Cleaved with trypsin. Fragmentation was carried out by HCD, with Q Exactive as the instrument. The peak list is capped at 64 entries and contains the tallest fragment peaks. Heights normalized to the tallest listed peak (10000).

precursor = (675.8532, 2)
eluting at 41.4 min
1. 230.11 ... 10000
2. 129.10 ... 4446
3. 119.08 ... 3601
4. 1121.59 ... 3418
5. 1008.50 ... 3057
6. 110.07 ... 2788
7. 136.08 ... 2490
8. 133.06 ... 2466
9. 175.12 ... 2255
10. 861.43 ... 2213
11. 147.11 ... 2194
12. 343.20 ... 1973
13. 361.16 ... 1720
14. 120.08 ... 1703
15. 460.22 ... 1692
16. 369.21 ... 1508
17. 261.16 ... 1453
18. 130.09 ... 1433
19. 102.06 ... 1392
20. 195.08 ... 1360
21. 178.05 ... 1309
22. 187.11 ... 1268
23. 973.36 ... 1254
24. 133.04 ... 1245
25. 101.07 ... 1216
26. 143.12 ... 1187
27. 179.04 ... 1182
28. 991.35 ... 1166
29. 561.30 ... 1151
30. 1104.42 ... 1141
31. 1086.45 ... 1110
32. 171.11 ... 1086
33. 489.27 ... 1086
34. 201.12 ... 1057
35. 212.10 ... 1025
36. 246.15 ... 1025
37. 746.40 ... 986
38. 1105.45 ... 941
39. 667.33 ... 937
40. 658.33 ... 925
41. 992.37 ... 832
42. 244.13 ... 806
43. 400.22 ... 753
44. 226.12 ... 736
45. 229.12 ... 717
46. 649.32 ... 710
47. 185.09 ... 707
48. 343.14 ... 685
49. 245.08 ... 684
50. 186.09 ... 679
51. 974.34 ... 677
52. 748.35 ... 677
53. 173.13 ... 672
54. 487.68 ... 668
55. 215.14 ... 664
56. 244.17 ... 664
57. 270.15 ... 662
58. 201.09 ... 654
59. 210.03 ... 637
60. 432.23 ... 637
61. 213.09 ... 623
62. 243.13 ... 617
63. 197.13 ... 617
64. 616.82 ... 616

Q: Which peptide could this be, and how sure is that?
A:
#1 TQLFDEKDLNK	almost certain

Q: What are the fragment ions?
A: 101.07: imm Q, 102.06: imm E, 120.08: imm F, 129.10: y1-18, 130.09: y1-17, 147.11: y1, 212.10: b2-18, 213.09: b2-17, 230.11: b2, 244.13: y2-17, 261.16: y2, 343.20: b3, 561.30: y9(2+), 616.82: y10-17(2+), 667.33: prec-17(2+), 746.40: y6, 861.43: y7, 1008.50: y8, 1121.59: y9

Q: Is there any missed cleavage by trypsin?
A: The count is 1, after K7.

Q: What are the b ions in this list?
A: b2 and b3.

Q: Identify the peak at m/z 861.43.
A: What appears at m/z 861.43 is y7, namely the last 7 residues (DEKDLNK), charge 1+.